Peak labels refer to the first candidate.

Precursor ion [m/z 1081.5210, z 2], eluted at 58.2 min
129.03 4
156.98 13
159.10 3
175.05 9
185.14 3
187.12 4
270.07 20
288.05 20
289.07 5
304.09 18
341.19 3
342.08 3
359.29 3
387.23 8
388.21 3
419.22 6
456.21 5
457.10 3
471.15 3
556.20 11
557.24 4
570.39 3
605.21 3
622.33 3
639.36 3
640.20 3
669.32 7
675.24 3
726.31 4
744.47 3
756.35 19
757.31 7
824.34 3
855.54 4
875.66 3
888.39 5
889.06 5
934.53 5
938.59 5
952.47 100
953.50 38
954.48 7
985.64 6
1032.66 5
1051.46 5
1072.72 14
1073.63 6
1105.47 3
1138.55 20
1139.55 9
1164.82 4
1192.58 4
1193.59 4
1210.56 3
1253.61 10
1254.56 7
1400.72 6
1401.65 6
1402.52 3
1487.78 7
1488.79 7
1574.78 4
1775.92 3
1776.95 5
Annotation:
- y2 +ER, 304.09
- y3 +D, 419.22
- y4 +H, 556.20
- y5 +L, 669.32
- y6 +S, 756.35
- y7 +V, 855.54
- y8 +P, 952.47
- y9 +V, 1051.46
- y10 +S, 1138.55
- y11 +D, 1253.61
- y12 +F, 1400.72
- y13 +S, 1487.78
- y14 +S, 1574.78
- y16 +SN, 1775.92
- y16(2+), 888.39
- b3 +SSI, 288.05
- b4 +V, 387.23
- b7 +SNS, 675.24
- b12, 1210.56
- y8-18, 934.53
- b2-18, 156.98
- b3-18, 270.07
- b5-18, 456.21
- b12-18, 1192.58
- b12-17, 1193.59
- a4, 359.29
- b2 or y1, 175.05
- p-18(2+), 1072.72
- y4 13C, 557.24
- y6 13C, 757.31
- y8 13C, 953.50
- y10 13C, 1139.55
- y11 13C, 1254.56
- y12 13C, 1401.65
- y13 13C, 1488.79
Candidates, best first: {"SSIVSNSSFDSVPVSLHDER": "firm, 99%"}
Molecular formula: C91H144N26O35
Calculated monoisotopic mass: 2161.0287 Da
Precursor mass error: -0.6 ppm
Share of listed intensity explained: 79%
Precursor neutral mass: 2161.027 Da
Order taken from the database: S1-I3, S5-N6, E19-R20

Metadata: The sample was obtained from Mus musculus. The proteins underwent trypsin digestion. The fragmentation method was HCD, and the measurements were made on Orbitrap Fusion. Fragment tolerance: 0.5 m/z.